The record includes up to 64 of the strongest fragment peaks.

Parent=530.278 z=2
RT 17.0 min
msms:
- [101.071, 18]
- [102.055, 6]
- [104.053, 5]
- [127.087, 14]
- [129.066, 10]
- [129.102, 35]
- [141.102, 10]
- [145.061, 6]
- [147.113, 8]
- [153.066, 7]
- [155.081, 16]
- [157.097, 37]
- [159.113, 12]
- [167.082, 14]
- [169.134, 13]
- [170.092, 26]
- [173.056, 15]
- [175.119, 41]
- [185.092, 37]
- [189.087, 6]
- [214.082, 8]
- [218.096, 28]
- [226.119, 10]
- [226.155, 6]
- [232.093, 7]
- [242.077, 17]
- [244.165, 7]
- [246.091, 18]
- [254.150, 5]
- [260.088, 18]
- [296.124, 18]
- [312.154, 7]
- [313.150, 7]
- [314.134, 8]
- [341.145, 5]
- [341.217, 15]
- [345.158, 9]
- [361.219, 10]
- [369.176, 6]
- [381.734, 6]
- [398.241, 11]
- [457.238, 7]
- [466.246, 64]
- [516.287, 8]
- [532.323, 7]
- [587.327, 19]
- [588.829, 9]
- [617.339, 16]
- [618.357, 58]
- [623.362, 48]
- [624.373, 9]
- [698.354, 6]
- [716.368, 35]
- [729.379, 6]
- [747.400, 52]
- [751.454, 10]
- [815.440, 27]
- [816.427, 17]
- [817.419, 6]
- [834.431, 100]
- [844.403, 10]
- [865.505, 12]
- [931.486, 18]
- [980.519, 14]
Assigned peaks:
ion	m/z
y8	834.431
y9^2	466.246
y6	618.357
y7	747.400
y1	175.119
a2	101.071
y9	931.486
PSE-18 internal	296.124
y8-18	816.427
b3	226.119
b2	129.066
y3	361.219
PSE internal	314.134
y9-18^2	457.238
b4	313.150
imm(E)	102.055
Rank 1: GAPSESGLSVR 99%
Molecular formula: C43H74N14O17
Theoretical neutral mass: 1058.5356 Da
Explained intensity: 40%
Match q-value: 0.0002
Protein's organism: Chlamydomonas reinhardtii
Measured neutral mass: 1058.541 Da
Residues whose order the peaks leave open: G1-A2, S6-L8, S9-V10

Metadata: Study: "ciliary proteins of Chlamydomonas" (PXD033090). organism=Chlamydomonas reinhardtii. Recorded for this sample: strain: 21gr (CC-1690, mt+); genotype: wild type; material: cilia. Proteins were subjected to digestion with trypsin. For these measurements the instrument was Q Exactive HF and fragmentation was done by HCD.